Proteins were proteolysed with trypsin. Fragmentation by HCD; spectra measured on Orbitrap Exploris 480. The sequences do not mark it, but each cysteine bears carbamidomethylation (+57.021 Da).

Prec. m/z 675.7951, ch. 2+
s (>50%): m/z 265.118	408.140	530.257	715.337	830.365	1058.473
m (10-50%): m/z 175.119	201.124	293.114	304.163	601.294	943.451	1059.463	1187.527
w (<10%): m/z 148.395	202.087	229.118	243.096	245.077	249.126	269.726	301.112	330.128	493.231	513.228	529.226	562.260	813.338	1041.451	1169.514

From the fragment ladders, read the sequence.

A neutral mass of 1349.576 Da follows from the precursor at m/z 675.7951 with charge 2+.

y series from the C-terminal end, starting value H2O + H+ (19.018):
y1 175.119: +156.101 = R
y2 304.163: +129.044 = E
y4 530.257: +226.094 = a mass that would fit E + P
y5 601.294: +71.037 = A
y6 715.337: +114.043 = N
y7 830.365: +115.028 = D
y8 943.451: +113.086 = L/I
y9 1058.473: +115.022 = D
y10 1187.527: +129.054 = E
Between the last y ion and the whole peptide (MH+): 163.06 = Y

Series: b; read from: N-terminus; start: a proton (1.007):
b2 293.114: +292.107 = a mass that would fit E + Y
b3 408.140: +115.026 = D

Putting the steps together: YEDLDNA[226.094 Da]ER. This is not a full sequence. Read L as L or I.

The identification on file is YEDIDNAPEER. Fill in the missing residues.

226.094: PE, 226.095 by calculation
Peptide mass: 1349.574 Da (calculated).

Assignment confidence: confident
Fragment ions:
- 1058.473: y9
- 830.365: y7
- 265.118: a2
- 530.257: y4
- 408.140: b3
- 715.337: y6
- 293.114: b2
- 943.451: y8
- 601.294: y5
- 201.124: internal-DI-28
- 1187.527: y10
- 175.119: y1
- 304.163: y2
- 1041.451: y9-17
- 813.338: y7-17
- 513.228: y4-17
- 1169.514: y10-18
- 245.077: internal-ED
- 229.118: internal-DI